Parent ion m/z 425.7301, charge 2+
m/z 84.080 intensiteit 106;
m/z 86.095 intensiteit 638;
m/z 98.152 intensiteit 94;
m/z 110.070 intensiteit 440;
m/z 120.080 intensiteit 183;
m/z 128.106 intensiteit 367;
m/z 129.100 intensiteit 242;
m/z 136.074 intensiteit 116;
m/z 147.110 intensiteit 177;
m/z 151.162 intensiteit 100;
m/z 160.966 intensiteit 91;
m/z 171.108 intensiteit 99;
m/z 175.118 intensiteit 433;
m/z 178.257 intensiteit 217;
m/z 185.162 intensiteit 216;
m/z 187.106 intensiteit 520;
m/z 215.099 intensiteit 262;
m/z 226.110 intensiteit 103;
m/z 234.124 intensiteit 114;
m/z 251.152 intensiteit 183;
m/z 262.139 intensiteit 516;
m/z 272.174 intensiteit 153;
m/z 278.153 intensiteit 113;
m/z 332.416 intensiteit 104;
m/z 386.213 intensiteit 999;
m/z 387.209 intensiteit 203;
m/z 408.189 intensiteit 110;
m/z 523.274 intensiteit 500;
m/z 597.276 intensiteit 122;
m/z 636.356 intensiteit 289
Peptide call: VDLHNPR
Posterior probability: 98%
PTMs: none | Theoretical neutral mass: 849.4457 Da | Precursor error: -0.1 ppm | Intensity explained: 61% | Backbone bonds with an ion: 5 of 6 | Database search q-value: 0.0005 | Precursor neutral mass: 849.446 Da
Identified fragments:
86.095  Imm-L/I
110.070  Imm-H
175.118  y1
187.106  a2
215.099  b2
262.139  y4^2+
272.174  y2
386.213  y3
523.274  y4
636.356  y5

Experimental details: Experimental condition: organism: Saccharomyces cerevisiae. Enzyme used for proteolysis: trypsin. Precursor fragmentation: HCD.